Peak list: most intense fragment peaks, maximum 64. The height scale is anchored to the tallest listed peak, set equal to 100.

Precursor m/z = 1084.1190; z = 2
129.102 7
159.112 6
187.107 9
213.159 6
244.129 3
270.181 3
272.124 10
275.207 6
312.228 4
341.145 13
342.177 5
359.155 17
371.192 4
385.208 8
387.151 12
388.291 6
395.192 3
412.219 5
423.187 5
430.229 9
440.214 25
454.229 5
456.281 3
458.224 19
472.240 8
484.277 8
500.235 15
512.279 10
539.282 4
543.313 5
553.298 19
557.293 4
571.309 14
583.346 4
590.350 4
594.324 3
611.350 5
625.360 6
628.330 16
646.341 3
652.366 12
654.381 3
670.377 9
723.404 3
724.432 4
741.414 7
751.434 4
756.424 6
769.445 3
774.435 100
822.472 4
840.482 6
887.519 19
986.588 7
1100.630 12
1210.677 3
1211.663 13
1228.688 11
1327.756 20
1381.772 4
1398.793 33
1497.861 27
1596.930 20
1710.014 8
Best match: SVGDVIVVAVQNVIPSSDIKK - confident
Elemental formula: C96H167N25O31
Explained intensity: 86%
Backbone bonds with an ion: 16 of 20
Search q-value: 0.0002
Species: Prevotella intermedia
Measured neutral mass: 2166.223 Da
Peptide ends: one end was not made by the enzyme
Residues whose order the peaks leave open: S1-V2, P15-S16, S17-D18
Marked peaks: y2 at 275.207 | y3 at 388.291 | y5 at 590.350 | y7 at 774.435 | y8 at 887.519 | y9 at 986.588 | y10 at 1100.630 | y11 at 1228.688 | y12 at 1327.756 | y13 at 1398.793 | y14 at 1497.861 | y15 at 1596.930 | y16 at 1710.014 | b2 at 187.107 | b3 at 244.129 | b4 at 359.155 | b5 at 458.224 | b6 at 571.309 | b7 at 670.377 | b8 at 769.445 | b9 at 840.482 | y1-H2O at 129.102 | y7-H2O at 756.424 | y11-H2O at 1210.677 | y11-NH3 at 1211.663 | y13-NH3 at 1381.772 | b4-H2O at 341.145 | b5-H2O at 440.214 | b6-H2O at 553.298 | b7-H2O at 652.366 | b8-H2O at 751.434 | b9-H2O at 822.472 | a2 at 159.112 | a5 at 430.229 | a6 at 543.313 | int. VI at 213.159 | int. VVA at 270.181 | int. VGD at 272.124 | int. VIV at 312.228 | int. VQN at 342.177 | int. VGDV at 371.192 | int. GDVI at 385.208 | int. PSSD at 387.151 | int. PSSDI at 500.235 | int. PSSDIK at 628.330

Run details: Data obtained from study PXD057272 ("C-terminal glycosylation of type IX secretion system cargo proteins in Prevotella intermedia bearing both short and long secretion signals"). Origin (species): Prevotella intermedia ATCC 25611 = DSM 20706. Enzyme: trypsin. Measurements were performed with Orbitrap Fusion Lumos as the instrument.